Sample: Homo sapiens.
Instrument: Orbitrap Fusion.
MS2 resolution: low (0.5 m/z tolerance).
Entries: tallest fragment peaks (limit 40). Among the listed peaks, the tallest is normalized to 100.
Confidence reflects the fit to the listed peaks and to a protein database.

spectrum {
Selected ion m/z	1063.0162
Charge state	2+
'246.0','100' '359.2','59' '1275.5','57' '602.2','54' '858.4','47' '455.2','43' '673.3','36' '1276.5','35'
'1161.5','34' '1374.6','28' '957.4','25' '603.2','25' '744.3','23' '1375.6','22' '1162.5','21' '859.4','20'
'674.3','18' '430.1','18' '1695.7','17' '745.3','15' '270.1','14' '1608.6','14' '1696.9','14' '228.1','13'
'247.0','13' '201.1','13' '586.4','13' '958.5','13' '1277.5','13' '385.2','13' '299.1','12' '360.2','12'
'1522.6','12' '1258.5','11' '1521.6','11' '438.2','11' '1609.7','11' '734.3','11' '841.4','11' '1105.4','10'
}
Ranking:
- MNLASSFVNGFVNAAFGQDK(+8) (confidence 99%)
Modifications: a heavy SILAC label on K20
Calculated mass: 2124.0190 Da
Mass error: -0.5 ppm
Share of listed intensity explained: 89%
Cleavages seen: 15 of 19
Taxon: Homo sapiens
Measured neutral mass: 2124.018 Da
Stretches of unproven order: M1-N2, G10-F11, G17-Q18, D19-K20
Peaks accounted for:
mz,ion
270.1,y2
455.2,y4
602.2,y5
673.3,y6
744.3,y7
858.4,y8
957.4,y9
1161.5,y11
1275.5,y12
1374.6,y13
1521.6,y14
1608.6,y15
1695.7,y16
246.0,b2
359.2,b3
430.1,b4
438.2,y4-NH3
841.4,y8-NH3
1258.5,y12-NH3
228.1,b2-H2O
734.3,b7-NH3
360.2,b3 isotope
603.2,y5 isotope
674.3,y6 isotope
859.4,y8 isotope
958.5,y9 isotope
1162.5,y11 isotope
1276.5,y12 isotope
1375.6,y13 isotope
1522.6,y14 isotope
1609.7,y15 isotope
1696.9,y16 isotope